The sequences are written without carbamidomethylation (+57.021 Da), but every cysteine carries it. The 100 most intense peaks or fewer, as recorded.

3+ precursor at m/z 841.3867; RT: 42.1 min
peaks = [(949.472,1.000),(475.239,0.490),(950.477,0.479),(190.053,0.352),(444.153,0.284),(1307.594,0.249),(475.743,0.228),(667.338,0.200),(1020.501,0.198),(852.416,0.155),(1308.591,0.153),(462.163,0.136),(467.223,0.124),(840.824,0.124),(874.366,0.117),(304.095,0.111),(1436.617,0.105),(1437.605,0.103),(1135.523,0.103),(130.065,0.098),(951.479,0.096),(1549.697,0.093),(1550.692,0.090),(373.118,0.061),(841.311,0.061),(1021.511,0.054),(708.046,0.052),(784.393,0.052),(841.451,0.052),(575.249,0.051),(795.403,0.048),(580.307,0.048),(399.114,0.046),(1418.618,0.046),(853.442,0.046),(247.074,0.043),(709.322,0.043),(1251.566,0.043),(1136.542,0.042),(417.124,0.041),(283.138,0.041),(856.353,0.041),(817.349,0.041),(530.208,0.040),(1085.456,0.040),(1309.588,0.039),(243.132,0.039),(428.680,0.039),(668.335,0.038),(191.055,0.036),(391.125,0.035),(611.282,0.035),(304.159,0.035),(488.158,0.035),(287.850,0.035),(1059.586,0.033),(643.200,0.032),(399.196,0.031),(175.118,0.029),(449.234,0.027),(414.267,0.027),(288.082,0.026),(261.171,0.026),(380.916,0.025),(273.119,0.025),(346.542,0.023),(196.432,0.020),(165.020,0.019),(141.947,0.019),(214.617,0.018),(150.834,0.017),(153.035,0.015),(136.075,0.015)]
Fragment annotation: 175.118 -> y1, 304.159 -> y2, 467.223 -> y3, 580.307 -> y4, 667.338 -> y5, 795.403 -> y6, 852.416 -> y7, 949.472 -> y8, 475.239 -> y8^2, 1020.501 -> y9, 1135.523 -> y10, 1307.594 -> y12, 1436.617 -> y13, 1549.697 -> y14, 190.053 -> b1, 247.074 -> b2, 304.095 -> b3, 391.125 -> b4, 462.163 -> b5, 575.249 -> b6, 817.349 -> b8, 874.366 -> b9, 1418.618 -> y13-18, 373.118 -> b4-18, 444.153 -> b5-18, 856.353 -> b9-18, 243.132 -> internal-LE, 273.119 -> internal-GQS, 283.138 -> internal-PGQ, 288.082 -> internal-GDD, 399.196 -> internal-NQGV, 417.124 -> internal-EGDD, 136.075 -> Y immonium, 191.055 -> b1 M+1, 475.743 -> y8^2 M+1, 668.335 -> y5 M+1, 950.477 -> y8 M+1, 951.479 -> y8 M+2, 1021.511 -> y9 M+1, 1308.591 -> y12 M+1, 1309.588 -> y12 M+2, 1550.692 -> y14 M+1
Best hit: (+42.01)-M(+15.99)GGSALNQGVLEGDDAPGQSLYER (prob. 0.99)
Modified residues: acetylation on the N-terminus and oxidation on M1
Bonds covered: 21 of 23
Measured neutral mass: 2521.138 Da

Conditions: Species of origin: Homo sapiens. Proteins were proteolysed with trypsin. Fragmentation mode: HCD.